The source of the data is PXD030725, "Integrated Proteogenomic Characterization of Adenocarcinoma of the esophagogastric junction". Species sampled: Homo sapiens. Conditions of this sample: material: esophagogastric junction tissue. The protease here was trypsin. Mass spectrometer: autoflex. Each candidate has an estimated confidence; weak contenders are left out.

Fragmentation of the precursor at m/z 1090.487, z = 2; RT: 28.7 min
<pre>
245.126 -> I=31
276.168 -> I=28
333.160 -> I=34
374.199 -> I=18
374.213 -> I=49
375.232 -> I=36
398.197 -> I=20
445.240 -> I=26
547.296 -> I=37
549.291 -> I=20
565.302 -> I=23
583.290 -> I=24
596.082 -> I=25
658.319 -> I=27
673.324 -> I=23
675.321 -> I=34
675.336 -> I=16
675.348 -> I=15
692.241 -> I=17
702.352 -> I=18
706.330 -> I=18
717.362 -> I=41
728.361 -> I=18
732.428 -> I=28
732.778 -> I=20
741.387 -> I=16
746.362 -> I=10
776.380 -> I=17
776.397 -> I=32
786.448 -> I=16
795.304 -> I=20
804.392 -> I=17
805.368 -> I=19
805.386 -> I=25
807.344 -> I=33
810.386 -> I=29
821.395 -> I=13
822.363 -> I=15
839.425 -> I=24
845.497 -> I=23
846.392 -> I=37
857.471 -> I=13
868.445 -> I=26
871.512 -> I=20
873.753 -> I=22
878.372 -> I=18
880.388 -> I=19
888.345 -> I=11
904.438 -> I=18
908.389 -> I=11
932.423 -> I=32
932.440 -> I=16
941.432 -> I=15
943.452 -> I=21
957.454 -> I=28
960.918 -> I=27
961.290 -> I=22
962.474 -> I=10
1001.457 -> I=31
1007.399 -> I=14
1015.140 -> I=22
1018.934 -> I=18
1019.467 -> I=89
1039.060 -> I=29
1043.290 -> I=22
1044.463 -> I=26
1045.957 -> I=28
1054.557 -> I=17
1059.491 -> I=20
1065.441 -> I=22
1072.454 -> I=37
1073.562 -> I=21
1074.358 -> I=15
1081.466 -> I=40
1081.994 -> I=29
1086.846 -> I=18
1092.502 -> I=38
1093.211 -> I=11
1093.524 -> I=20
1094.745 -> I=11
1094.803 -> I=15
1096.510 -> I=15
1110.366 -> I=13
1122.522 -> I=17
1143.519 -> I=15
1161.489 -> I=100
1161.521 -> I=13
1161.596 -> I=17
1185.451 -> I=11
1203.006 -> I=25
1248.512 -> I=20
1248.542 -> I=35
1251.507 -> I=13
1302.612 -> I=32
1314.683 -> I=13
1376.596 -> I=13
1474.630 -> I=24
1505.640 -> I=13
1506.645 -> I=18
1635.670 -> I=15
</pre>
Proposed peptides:
* M[Oxidation]LLATEEQSPGEGDGNC[Carbamidomethyl]VTR, probability 0.99
Mods: oxidation on M1 and carbamidomethylation on C17 | Monoisotopic mass: 2178.9521 Da | Backbone bonds with an ion: 10 of 19 | Precursor neutral mass: 2178.959 Da | Cleavage: one end was not made by the enzyme | Residues whose order the peaks leave open: M1-L3, T5-E6, P10-E12, G13-D14, G15-C17, T19-R20
Marked peaks: 1161.49 (y11) | 1019.47 (b9) | 374.21 (b3) | 1081.47 (p-H2O 2+) | 375.23 (y3) | 1248.54 (y12) | 1302.61 (b12) | 1001.46 (b9-H2O) | 276.17 (y2) | 868.45 (b8-CH4SO) | 445.24 (b4) | 1474.63 (b14) | 706.33 (y6) | 878.37 (y8) | 1506.65 (y14 isotope) | 804.39 (b7) | 932.44 (b8) | 675.34 (b6) | 1376.60 (y13) | 1505.64 (y14)